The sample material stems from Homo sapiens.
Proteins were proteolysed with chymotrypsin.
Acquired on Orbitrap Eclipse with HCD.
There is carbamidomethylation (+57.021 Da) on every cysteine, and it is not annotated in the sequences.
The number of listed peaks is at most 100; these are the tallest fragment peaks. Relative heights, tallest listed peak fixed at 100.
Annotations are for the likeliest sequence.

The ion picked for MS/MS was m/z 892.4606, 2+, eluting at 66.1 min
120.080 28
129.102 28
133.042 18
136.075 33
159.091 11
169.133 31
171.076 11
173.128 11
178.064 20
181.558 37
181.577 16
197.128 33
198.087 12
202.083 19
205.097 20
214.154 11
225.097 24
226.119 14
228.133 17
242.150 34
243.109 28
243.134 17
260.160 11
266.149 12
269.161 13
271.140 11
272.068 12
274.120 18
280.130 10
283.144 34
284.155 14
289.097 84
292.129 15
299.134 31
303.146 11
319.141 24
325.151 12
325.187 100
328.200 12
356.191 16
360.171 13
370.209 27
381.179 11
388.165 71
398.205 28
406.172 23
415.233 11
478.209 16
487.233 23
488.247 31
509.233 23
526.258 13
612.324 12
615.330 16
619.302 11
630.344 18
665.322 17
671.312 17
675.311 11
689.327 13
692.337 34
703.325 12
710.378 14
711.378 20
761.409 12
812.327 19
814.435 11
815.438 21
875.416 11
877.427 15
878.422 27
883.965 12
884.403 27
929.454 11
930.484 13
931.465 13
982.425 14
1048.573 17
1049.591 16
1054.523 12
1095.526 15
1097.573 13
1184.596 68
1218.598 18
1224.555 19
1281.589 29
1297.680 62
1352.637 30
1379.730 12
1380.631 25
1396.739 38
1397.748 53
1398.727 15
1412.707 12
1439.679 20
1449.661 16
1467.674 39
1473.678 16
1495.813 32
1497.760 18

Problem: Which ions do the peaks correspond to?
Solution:
133.042 → a1
269.161 → y2
272.068 → b2-NH3
289.097 → b2
356.191 → y3
360.171 → a3
388.165 → b3
487.233 → b4
665.322 → b12++
1097.573 → y10
1184.596 → y11
1297.680 → y12
1379.730 → y13-NH3
1396.739 → y13
1397.748 → y13 isotope
1495.813 → y14
1497.760 → b14-H2O

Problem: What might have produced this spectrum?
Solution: CQVVISSNLRDGVSHL
Confidence in the match: 0.99

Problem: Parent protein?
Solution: Solute carrier family 12 member 5 (SLC12A5, Q9H2X9), residues 765 to 780.

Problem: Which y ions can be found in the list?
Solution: y2, y3, y10, y11, y12, y13 and y14.